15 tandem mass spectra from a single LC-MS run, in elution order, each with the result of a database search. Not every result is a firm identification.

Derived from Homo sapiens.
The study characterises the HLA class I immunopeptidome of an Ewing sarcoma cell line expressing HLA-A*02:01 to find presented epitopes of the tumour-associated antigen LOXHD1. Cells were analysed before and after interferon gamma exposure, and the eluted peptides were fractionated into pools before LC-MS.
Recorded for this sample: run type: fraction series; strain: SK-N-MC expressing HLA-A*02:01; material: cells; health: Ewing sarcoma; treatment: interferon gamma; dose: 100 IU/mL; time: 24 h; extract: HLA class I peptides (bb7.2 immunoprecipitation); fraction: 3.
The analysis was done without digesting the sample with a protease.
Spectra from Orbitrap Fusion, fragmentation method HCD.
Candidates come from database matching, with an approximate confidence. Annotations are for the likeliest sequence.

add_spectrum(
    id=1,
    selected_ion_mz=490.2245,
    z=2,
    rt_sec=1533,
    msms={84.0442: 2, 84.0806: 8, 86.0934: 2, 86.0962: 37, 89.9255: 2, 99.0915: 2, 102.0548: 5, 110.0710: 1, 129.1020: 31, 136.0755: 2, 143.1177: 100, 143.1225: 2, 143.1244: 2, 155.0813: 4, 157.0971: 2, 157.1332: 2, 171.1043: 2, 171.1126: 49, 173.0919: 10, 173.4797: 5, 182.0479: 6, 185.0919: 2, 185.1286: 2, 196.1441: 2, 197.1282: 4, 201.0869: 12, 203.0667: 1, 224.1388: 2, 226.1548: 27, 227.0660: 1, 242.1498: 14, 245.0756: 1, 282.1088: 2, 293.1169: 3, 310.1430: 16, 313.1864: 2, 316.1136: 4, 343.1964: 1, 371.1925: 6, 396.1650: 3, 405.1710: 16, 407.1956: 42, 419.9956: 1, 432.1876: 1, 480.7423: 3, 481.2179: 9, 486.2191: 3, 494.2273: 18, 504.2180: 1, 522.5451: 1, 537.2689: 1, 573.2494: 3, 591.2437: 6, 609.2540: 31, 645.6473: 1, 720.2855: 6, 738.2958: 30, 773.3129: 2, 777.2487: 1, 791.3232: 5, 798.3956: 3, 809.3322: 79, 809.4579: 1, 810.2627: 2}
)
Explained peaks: 407.1956 y4; 494.2273 y5 +S; 609.2540 y6 +D; 738.2958 y7 +E; 242.1498 b2 +LQ; 371.1925 b3 +E; 486.2191 b4 +D; 573.2494 b5 +S; 173.0919 y2-64; 591.2437 y6-18; 720.2855 y7-18; 224.1388 b2-18; 343.1964 a3; 481.2179 prec-18^2; 84.0442 immonium E-18; 86.0962 immonium L/I; 102.0548 immonium E
Match: LQEDSGLM[+15.9949]A (fair)
Precursor neutral mass: 978.434 Da

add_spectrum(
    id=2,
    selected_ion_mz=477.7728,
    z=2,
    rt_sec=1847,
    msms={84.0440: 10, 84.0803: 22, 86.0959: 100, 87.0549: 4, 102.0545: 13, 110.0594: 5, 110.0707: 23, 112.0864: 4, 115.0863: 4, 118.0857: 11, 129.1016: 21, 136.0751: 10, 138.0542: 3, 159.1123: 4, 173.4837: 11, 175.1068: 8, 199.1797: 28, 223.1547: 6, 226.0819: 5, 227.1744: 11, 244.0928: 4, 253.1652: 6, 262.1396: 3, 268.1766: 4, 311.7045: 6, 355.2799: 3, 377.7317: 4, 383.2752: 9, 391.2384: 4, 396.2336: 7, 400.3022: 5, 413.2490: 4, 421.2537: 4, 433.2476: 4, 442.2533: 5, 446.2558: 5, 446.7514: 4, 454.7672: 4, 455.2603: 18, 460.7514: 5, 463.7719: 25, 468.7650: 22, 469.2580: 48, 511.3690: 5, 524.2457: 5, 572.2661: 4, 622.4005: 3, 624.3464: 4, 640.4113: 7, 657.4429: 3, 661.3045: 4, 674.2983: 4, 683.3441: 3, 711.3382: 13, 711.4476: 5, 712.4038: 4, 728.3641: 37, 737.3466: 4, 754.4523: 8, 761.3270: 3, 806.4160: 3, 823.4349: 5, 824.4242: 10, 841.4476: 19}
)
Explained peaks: no ion series assigned
Match: unassigned
Precursor neutral mass: 953.531 Da

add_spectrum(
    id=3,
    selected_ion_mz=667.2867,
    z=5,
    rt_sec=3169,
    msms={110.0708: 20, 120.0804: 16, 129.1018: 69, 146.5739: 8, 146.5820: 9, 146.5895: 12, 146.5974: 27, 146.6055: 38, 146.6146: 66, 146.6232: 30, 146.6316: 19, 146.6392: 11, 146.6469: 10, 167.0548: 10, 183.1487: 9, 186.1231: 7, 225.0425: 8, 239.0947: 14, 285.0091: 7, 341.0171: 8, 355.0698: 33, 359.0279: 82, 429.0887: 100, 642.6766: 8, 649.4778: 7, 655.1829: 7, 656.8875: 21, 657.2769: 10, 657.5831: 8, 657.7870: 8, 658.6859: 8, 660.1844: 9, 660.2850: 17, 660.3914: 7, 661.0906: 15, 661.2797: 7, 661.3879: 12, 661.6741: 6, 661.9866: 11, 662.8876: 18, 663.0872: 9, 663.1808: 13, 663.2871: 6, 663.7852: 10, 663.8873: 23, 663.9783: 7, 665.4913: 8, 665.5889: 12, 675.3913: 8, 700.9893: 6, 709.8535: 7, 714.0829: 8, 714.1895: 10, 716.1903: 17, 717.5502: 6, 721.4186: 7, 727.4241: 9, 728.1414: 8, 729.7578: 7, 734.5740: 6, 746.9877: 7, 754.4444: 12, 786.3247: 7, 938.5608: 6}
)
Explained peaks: no ion series assigned
Match: no reliable match
Precursor neutral mass: 3331.397 Da

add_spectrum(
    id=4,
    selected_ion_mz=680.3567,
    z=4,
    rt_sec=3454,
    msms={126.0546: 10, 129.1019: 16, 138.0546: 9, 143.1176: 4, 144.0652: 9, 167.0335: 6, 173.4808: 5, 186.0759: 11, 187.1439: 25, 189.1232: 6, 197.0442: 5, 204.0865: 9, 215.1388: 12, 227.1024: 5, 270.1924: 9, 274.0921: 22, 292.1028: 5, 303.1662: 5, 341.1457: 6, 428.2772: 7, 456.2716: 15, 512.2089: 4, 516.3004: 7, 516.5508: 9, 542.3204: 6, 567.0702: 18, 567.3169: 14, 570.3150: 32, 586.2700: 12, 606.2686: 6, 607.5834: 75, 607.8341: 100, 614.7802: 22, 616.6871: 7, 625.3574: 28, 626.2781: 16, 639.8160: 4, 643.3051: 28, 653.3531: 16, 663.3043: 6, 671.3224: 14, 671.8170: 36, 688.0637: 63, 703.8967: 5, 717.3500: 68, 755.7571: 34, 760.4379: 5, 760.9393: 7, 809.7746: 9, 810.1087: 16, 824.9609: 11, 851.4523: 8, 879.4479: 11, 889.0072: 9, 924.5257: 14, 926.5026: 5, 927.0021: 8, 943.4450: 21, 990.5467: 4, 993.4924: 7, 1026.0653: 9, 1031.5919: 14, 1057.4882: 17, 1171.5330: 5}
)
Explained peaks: no ion series assigned
Match: unidentified
Precursor neutral mass: 2717.398 Da
Some peaks fit a peptide that may have been co-isolated: RLWNM[+15.9949]PENNGL (2+, m/z 680.33): 189.1232 y2; 270.1924 b2; 303.1662 y3; 456.2716 b3; 570.3150 b4; 643.3051 y6; 717.3500 b5; 943.4450 b7; 1057.4882 b8; 1171.5330 b9

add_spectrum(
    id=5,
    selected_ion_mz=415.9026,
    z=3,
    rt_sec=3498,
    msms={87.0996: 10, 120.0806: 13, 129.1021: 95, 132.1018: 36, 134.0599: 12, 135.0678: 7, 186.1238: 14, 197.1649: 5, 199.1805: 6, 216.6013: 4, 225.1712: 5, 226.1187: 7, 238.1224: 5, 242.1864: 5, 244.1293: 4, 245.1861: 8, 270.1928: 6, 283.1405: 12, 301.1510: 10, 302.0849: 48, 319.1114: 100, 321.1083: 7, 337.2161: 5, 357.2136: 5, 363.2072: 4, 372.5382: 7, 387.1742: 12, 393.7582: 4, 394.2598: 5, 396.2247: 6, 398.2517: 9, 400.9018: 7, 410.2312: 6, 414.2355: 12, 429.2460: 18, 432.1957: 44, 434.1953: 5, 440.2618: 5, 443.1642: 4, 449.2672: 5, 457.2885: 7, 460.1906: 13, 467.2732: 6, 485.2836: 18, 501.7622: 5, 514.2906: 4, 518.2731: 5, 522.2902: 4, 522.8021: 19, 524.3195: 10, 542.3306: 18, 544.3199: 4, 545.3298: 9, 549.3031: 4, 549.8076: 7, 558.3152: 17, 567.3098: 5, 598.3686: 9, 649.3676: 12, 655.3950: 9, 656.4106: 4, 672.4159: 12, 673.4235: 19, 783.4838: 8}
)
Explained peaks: no ion series assigned
Match: no peptide assigned
Precursor neutral mass: 1244.686 Da

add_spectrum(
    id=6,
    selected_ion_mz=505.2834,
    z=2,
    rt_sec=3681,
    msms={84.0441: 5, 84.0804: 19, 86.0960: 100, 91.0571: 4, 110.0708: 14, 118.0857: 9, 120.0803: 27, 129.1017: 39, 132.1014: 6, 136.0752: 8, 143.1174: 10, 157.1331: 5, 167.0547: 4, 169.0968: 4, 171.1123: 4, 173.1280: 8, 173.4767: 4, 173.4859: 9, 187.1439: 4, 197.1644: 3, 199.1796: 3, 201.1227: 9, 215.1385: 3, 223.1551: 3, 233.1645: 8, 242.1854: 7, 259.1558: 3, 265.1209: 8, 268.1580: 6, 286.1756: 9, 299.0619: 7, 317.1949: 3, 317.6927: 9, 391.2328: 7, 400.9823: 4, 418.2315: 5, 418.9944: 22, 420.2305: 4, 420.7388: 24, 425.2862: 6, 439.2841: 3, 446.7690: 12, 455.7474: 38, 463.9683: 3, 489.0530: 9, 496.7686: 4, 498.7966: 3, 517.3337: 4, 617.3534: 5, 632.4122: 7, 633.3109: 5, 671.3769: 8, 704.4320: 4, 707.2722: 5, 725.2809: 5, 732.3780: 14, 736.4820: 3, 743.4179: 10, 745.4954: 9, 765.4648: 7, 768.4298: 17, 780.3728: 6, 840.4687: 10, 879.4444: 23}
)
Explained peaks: no ion series assigned
Match: none found
Precursor neutral mass: 1008.552 Da

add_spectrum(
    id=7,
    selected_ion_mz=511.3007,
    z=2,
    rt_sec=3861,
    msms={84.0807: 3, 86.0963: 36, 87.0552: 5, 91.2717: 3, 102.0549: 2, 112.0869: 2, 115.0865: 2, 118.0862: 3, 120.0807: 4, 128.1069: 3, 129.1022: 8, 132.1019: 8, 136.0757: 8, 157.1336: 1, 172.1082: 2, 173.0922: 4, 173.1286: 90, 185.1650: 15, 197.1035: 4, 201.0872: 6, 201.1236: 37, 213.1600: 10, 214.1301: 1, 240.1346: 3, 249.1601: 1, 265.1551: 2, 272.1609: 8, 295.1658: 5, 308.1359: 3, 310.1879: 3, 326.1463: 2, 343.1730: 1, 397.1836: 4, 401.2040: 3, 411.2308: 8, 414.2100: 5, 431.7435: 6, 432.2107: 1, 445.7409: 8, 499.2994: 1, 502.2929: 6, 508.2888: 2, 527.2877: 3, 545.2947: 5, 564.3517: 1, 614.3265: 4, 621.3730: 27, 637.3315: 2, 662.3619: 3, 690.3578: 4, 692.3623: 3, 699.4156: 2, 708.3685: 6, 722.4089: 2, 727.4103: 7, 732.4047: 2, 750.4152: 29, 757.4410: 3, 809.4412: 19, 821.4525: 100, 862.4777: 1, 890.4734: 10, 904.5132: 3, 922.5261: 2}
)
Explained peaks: 118.0862 y1 +V; 265.1551 y2 +F; 722.4089 y6; 809.4412 y7 +S; 922.5261 y8 +L; 213.1600 b2 +VL; 757.4410 b7; 904.5132 b8 +F; 185.1650 a2; 502.2929 prec-18^2; 84.0807 immonium K-17; 86.0963 immonium L/I; 102.0549 immonium E; 120.0807 immonium F
Match: VLSSEKLFV (fair) or TVVTDKLFV (speculative)
Another sequence also explains some of the peaks.
Precursor neutral mass: 1020.587 Da
Likely also present: SLAEGRLYL (2+, m/z 511.29): 132.1019 y1; 201.1236 b2; 272.1609 b3; 295.1658 y2; 401.2040 b4; 564.3517 y4; 614.3265 b6; 621.3730 y5; 727.4103 b7; 750.4152 y6; 821.4525 y7; 890.4734 b8

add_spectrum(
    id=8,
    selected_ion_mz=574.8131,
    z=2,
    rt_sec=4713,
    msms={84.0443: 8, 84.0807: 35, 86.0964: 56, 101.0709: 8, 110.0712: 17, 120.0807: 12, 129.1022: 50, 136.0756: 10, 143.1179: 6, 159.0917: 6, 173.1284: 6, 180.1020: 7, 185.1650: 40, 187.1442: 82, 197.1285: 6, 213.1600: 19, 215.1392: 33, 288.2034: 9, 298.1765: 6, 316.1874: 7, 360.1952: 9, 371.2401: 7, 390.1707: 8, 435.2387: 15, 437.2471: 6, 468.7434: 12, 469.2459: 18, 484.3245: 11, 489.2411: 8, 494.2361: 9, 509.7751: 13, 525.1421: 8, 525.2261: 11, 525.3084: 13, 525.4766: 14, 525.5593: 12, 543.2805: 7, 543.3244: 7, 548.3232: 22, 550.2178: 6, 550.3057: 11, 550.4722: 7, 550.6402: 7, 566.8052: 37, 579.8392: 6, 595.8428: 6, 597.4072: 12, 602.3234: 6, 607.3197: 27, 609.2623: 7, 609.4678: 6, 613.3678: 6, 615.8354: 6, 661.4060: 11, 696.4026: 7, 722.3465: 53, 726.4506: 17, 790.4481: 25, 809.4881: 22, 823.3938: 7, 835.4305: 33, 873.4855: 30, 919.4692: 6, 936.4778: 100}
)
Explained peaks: no ion series assigned
Match: not identified
Precursor neutral mass: 1147.612 Da

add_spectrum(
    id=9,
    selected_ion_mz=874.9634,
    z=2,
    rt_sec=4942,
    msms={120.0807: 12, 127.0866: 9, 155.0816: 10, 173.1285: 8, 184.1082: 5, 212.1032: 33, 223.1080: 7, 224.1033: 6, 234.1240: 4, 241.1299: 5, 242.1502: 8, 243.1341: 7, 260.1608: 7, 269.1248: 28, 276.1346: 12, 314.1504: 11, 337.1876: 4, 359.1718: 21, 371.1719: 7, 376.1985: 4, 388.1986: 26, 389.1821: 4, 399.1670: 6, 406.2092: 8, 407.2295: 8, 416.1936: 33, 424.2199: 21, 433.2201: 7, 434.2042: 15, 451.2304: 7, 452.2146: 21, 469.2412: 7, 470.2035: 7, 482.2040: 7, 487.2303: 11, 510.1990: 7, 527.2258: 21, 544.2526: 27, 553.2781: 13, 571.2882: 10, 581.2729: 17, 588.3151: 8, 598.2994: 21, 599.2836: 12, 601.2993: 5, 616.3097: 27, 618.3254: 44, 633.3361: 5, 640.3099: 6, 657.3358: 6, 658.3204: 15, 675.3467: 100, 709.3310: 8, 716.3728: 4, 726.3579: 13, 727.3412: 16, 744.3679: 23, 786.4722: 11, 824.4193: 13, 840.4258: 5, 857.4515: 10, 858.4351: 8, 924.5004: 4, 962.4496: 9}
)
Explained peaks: no ion series assigned
Match: no peptide assigned
Precursor neutral mass: 1747.912 Da

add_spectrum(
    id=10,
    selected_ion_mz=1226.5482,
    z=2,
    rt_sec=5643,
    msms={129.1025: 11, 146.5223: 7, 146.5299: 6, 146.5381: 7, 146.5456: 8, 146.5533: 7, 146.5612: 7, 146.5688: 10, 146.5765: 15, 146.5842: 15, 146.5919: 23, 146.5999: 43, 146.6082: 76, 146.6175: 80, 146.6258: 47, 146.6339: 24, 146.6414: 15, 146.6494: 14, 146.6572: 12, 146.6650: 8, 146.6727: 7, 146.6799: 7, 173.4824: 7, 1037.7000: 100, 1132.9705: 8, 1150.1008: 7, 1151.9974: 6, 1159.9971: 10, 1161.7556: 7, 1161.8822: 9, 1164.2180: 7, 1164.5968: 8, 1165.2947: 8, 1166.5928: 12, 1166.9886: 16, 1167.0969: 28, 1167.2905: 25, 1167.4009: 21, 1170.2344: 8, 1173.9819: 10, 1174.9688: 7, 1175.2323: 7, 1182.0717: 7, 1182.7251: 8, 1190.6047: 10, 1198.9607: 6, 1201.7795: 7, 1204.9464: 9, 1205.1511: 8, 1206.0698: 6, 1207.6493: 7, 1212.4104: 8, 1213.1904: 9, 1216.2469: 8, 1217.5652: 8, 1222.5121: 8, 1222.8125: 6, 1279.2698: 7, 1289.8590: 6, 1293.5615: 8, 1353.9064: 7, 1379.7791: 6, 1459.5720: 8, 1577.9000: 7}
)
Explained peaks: no ion series assigned
Match: unassigned
Precursor neutral mass: 2451.082 Da

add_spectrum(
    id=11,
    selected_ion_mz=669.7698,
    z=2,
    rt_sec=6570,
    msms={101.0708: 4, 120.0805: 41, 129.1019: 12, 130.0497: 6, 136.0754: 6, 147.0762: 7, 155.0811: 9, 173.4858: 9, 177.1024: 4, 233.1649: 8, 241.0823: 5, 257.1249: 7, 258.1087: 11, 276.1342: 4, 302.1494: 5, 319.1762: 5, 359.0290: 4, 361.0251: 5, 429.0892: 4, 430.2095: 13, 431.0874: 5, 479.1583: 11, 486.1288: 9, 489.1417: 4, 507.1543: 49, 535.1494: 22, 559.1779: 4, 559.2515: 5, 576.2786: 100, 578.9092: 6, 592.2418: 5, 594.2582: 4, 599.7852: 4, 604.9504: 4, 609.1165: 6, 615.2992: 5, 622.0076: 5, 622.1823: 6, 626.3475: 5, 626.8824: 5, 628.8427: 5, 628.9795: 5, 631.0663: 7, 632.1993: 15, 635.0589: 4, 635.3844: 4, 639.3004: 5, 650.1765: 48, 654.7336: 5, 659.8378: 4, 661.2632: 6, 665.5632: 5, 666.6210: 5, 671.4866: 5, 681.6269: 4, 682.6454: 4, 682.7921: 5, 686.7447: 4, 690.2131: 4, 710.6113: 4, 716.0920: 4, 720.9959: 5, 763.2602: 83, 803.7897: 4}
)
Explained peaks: no ion series assigned
Match: unidentified
Precursor neutral mass: 1337.525 Da

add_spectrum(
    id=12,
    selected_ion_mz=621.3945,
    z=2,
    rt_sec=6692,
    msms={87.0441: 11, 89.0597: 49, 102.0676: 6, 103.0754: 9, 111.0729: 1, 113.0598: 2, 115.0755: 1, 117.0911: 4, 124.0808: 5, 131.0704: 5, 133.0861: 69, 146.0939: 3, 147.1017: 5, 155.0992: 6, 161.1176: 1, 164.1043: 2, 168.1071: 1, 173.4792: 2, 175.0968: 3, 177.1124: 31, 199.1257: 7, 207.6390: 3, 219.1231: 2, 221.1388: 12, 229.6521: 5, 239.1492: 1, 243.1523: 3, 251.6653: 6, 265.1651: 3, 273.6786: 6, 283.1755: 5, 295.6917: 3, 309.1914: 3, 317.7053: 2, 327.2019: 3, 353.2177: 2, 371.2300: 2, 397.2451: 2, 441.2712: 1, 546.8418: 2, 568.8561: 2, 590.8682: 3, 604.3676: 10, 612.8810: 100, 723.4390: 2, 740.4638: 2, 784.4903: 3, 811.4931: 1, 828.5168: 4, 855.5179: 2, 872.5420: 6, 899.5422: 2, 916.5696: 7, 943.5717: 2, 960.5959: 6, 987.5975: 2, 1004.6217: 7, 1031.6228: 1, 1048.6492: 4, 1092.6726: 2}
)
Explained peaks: no ion series assigned
Match: unknown
Precursor neutral mass: 1240.774 Da

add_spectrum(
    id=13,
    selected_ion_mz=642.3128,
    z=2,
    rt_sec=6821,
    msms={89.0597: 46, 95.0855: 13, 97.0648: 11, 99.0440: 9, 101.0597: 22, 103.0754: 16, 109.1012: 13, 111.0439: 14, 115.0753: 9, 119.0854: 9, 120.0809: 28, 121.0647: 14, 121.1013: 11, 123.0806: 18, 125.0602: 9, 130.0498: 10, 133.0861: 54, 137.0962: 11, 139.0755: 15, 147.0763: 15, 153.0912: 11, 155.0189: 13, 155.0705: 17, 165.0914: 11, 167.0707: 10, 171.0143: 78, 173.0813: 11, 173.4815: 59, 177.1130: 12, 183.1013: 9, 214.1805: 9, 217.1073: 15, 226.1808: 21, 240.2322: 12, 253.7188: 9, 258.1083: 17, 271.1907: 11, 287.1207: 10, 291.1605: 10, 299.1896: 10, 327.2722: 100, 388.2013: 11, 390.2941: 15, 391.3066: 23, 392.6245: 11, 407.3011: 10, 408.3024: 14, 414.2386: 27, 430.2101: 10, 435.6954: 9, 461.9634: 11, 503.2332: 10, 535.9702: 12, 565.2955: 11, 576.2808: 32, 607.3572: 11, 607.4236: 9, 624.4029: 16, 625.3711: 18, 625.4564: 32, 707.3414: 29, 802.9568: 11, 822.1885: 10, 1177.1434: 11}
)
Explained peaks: no ion series assigned
Match: no confident match
Precursor neutral mass: 1282.611 Da

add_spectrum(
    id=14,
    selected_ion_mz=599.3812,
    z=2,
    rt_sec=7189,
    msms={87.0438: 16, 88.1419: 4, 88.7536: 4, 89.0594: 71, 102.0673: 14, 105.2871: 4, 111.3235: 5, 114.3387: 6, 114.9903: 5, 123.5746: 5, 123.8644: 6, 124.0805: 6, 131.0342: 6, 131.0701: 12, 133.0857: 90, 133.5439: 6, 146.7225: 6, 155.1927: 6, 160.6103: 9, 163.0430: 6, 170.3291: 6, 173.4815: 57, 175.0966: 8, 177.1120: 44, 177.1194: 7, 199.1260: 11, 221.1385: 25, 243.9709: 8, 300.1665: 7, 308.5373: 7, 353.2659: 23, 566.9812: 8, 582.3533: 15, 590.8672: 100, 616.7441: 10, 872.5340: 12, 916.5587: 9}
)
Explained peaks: no ion series assigned
Match: unknown
Precursor neutral mass: 1196.748 Da

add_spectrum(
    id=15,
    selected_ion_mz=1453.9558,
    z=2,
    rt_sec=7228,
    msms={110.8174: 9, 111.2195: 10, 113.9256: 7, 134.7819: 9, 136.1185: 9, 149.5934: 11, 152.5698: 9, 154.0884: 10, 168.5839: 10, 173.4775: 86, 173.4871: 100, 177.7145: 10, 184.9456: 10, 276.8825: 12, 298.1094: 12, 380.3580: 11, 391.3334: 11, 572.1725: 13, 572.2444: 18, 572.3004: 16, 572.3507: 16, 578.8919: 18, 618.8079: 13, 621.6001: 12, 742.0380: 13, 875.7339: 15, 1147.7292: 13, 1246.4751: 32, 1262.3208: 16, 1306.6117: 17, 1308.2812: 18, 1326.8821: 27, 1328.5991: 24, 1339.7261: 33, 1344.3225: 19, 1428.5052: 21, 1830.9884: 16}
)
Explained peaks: no ion series assigned
Match: no peptide assigned
Precursor neutral mass: 2905.897 Da